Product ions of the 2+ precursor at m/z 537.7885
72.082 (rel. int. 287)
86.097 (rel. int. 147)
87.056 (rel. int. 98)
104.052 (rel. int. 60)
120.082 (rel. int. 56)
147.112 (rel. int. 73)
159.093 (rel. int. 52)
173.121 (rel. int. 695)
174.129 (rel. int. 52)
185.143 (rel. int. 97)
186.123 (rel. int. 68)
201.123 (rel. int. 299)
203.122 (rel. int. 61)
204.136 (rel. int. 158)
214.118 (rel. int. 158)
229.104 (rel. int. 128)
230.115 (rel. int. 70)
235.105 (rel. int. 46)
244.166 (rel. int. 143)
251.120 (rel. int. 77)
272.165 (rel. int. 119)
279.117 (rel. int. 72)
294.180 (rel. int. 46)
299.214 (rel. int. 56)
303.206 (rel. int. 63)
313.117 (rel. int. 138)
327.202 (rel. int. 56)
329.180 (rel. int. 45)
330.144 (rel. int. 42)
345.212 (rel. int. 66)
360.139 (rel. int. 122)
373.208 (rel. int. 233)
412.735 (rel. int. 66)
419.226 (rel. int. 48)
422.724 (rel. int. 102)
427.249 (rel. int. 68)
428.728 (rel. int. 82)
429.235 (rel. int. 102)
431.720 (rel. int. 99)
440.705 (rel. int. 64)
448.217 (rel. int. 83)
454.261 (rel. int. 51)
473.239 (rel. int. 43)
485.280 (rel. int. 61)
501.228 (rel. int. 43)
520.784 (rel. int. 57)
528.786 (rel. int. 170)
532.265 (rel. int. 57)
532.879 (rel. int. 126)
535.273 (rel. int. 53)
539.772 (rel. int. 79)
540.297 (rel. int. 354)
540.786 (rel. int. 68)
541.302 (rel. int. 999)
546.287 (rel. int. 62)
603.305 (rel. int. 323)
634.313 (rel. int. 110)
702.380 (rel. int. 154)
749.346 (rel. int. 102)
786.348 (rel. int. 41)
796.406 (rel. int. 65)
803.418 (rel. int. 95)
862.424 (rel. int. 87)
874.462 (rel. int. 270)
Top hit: SIATVGGADVGK
How sure: 99%
Next best: -
Modified residues: none
Error: -8.6 ppm
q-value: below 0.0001
Stretches of unproven order: S1-I2, G7-D9
Assigned peaks:
147.112  y1
204.136  y2
303.206  y3
546.287  y6
603.305  y7
702.380  y8
803.418  y9
874.462  y10
201.123  b2
272.165  b3
373.208  b4
186.123  y2-H2O
428.728  y10-H2O^2
485.280  y11-H2O^2
454.261  b5-H2O
244.166  a3
345.212  a4
528.786  parent-H2O^2
214.118  internal VGG
329.180  internal ATVG
72.082  imm V
86.097  imm L/I

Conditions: Source organism: Pseudomonas putida KT2440. The sample: strain: KT2440; material: cell pellet; time: 10 hours. Proteins were digested with trypsin. Spectra from 6550 iFunnel Q-TOF LC/MS.